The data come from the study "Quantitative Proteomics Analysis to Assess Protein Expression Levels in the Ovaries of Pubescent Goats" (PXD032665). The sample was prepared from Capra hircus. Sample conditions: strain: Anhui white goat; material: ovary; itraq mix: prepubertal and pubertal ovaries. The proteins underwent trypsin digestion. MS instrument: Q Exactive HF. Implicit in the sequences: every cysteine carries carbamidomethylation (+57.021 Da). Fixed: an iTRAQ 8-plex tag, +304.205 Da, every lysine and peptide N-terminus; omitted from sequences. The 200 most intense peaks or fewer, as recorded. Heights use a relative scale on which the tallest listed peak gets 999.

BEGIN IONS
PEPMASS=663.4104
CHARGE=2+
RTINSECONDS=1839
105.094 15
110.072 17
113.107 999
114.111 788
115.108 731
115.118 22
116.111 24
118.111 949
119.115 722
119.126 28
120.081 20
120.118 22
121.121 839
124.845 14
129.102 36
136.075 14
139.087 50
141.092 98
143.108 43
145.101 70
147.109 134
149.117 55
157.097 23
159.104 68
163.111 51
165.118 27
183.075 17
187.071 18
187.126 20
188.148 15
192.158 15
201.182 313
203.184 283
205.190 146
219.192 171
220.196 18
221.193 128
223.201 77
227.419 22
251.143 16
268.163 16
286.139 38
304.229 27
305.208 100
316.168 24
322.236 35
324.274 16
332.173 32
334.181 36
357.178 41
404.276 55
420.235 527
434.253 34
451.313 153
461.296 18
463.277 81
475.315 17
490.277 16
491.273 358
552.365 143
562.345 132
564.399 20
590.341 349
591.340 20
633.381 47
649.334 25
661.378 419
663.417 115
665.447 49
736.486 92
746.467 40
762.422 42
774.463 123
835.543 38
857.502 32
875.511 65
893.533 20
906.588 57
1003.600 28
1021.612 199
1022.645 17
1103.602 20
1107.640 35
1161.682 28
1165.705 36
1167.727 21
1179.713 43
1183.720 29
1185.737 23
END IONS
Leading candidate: DAVAITK (confidence 99%)
Elemental formula: C45[13C]14H104N14[15N]2O17 | Explained intensity: 72% | Protein match: Vacuolar protein sorting-associated protein 45 (VPS45, A0A452E4J0) | Residues: 444-450 | Organism: Capra hircus | Neutral mass: 1324.806 Da
Peak labels:
* 113.107 = reporter ion
* 114.111 = reporter ion
* 115.108 = reporter ion
* 115.118 = reporter ion
* 116.111 = reporter ion
* 118.111 = reporter ion
* 119.115 = reporter ion
* 120.118 = reporter ion
* 121.121 = reporter ion
* 420.235 = b1
* 451.313 = y1
* 463.277 = a2
* 491.273 = b2
* 552.365 = y2
* 562.345 = a3
* 590.341 = b3
* 591.340 = b3 iso1
* 633.381 = a4
* 661.378 = b4
* 663.417 = parent++
* 665.447 = y3
* 736.486 = y4
* 746.467 = a5
* 774.463 = b5
* 835.543 = y5
* 857.502 = b6-H2O
* 875.511 = b6
* 906.588 = y6